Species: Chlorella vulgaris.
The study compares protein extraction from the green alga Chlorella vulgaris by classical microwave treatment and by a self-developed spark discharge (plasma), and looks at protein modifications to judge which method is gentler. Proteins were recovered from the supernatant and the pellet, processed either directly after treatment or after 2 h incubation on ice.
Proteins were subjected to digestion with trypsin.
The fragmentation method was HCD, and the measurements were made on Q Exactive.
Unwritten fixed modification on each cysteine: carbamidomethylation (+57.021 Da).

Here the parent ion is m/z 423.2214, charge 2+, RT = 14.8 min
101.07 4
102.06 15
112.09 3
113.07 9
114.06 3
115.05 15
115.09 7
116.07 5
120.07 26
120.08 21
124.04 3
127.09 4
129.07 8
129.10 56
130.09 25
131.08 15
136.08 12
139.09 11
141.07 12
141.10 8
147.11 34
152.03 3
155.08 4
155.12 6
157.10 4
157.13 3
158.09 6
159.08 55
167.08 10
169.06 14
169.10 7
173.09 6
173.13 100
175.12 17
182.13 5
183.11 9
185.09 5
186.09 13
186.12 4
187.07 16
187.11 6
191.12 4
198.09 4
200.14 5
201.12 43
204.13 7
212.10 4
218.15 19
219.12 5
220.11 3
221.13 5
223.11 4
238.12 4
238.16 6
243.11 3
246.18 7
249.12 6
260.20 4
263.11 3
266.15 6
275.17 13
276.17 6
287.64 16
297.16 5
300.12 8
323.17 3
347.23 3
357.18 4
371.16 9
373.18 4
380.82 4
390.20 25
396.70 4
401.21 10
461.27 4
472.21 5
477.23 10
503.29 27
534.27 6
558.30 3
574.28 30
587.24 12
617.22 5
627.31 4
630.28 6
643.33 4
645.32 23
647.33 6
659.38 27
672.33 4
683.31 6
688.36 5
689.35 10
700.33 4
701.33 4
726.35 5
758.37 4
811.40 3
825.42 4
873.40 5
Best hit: SLAPSN[Deamidated]AGK [99%]
Modified residues: deamidation on N6; Elemental formula: C35H60N10O14; Monoisotopic mass: 844.4290 Da; Intensity explained: 39%; Protein match: NmrA-like domain-containing protein (D9Q98_005629, A0A9D4TMB8); Measured neutral mass: 844.428 Da; Residues whose order the peaks leave open: S1-L2
Matched peaks: {"y1-H2O": 129.10, "y1-NH3": 130.09, "y1": 147.11, "a2": 173.13, "b2-H2O": 183.11, "y2-H2O": 186.12, "y2-NH3": 187.11, "b2": 201.12, "y2": 204.13, "y3": 275.17, "y6^2": 287.64, "int(PSN[Deamidated])": 300.12, "int(APSN[Deamidated])": 371.16, "y4": 390.20, "y5": 477.23, "y6": 574.28, "y7-H2O": 627.31, "y7": 645.32}